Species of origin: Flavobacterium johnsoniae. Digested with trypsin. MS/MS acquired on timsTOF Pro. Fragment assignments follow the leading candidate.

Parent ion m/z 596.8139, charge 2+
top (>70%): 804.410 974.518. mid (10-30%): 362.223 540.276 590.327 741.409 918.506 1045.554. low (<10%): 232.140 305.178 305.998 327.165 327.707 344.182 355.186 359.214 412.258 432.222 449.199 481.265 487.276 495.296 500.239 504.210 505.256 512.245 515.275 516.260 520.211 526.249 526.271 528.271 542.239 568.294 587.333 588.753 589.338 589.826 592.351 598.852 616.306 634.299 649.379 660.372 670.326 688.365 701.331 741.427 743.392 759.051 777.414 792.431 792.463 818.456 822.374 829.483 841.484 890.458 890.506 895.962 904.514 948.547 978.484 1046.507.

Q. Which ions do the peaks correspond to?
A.
m/z 305.178: y3 +SAK
m/z 505.256: y5 +EA
m/z 634.299: y6 +E
m/z 804.410: y8 +GI
m/z 974.518: y10 +GI
m/z 1045.554: y11 +A
m/z 688.365: b7
m/z 1046.507: b11
m/z 660.372: a7

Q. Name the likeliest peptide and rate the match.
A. FAGIGIEEASAK (confidence 99%)

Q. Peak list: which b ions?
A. b7 and b11.

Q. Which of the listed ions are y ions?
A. y3, y5, y6, y8, y10 and y11.

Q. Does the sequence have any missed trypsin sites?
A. No, none.

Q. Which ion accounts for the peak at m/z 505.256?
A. Assignment for m/z 505.256: y5, i.e. the last 5 residues (EASAK), charge 1+.